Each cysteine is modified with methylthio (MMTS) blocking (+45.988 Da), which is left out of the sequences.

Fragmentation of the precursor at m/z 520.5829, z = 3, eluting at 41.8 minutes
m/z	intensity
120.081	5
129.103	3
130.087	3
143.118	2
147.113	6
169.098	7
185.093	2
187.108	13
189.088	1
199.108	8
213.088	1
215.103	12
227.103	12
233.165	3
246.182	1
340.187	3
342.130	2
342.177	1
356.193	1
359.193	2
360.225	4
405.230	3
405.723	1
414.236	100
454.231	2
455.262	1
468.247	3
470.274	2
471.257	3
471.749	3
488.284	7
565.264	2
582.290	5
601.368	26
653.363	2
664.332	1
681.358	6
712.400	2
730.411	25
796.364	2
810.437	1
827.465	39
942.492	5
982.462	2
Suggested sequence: LFTSESVNEGHPDK
ID confidence: 70%
Also possible: none found
Precursor neutral mass: 1558.727 Da
Fragment matches:
147.113: y1
359.193: y3
796.364: y7
982.462: y9
129.103: y1-H2O
130.087: y1-NH3
233.165: a2
120.081: imm F

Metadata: The sample was obtained from Arabidopsis thaliana. Experimental condition: strain: Col-0; material: seedlings, 7-day-old; extract: streptavidin pull-down of biotinylated proteins, on-bead trypsin digest. The digesting enzyme was trypsin. MS instrument: Orbitrap Exploris 480 | fragmentation: HCD.